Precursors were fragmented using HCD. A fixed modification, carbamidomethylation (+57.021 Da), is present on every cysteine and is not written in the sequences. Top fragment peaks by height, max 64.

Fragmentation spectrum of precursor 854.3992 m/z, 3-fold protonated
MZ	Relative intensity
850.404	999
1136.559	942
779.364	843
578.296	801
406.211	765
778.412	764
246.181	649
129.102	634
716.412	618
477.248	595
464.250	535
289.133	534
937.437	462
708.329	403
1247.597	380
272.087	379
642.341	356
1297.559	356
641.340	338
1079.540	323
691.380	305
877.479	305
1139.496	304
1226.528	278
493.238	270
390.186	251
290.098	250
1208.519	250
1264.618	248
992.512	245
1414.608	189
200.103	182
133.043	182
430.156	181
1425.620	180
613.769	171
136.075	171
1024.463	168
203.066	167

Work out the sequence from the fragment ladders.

In neutral form, the 3+ precursor at m/z 854.3992 has a mass of 2560.176 Da.

We read the y series from the C-terminus, starting from water plus a proton (19.018):
y2 246.181: +227.163 = a gap (could be K + V, in either order)
y3 406.211: +160.030 = C(+57.02)
y4 477.248: +71.037 = A
y5 578.296: +101.048 = T
y6 691.380: +113.084 = L/I
y7 778.412: +87.032 = S
y8 877.479: +99.067 = V
y9 992.512: +115.033 = D
y10 1079.540: +87.028 = S
y11 1136.559: +57.019 = G
y12 1264.618: +128.059 = Q
Remaining mass between the last y ion and MH+: 1296.57 = a gap of unknown composition

The b ladder begins at 1.007 (a proton) and is read from the N-terminus:
b 493.238: +492.231 = a gap of unknown composition
b 708.329: +215.091 = a gap (could be N + T, or Q + S, in either order)
b 779.364: +71.035 = A
b 850.404: +71.040 = A
b 937.437: +87.033 = S
b 1024.463: +87.026 = S
b 1139.496: +115.033 = D
b 1226.528: +87.032 = S
b 1297.559: +71.031 = A
b 1425.620: +128.061 = Q

These singly charged ions give only part of the sequence: (492.231 Da)(215.091 Da)AASSDSAQGSDVSLTAC(227.163 Da). Each L may be isoleucine.

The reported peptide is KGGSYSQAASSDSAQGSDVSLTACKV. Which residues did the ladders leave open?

492.231 Da is KGGSY, whose residues add up to 492.233.
215.091 Da is SQ, whose residues add up to 215.091.
227.163 Da is KV, whose residues add up to 227.163.
Peptide mass: 2560.171 Da (calculated).

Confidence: high, 99%
Peak labels:
ion	m/z
b9	850.404
y11	1136.559
b8	779.364
y5	578.296
y3	406.211
y7	778.412
y2	246.181
y4	477.248
int CK	289.133
b10	937.437
b7	708.329
y12-NH3	1247.597
int SSD-H2O	272.087
b14	1297.559
y10	1079.540
y6	691.380
y8	877.479
b12	1139.496
b13	1226.528
b5	493.238
b8++	390.186
int SSD	290.098
b13-H2O	1208.519
y12	1264.618
y9	992.512
int QA	200.103
imm. C(cam)	133.043
b15	1425.620
b13++	613.769
imm. Y	136.075
b11	1024.463
int SD	203.066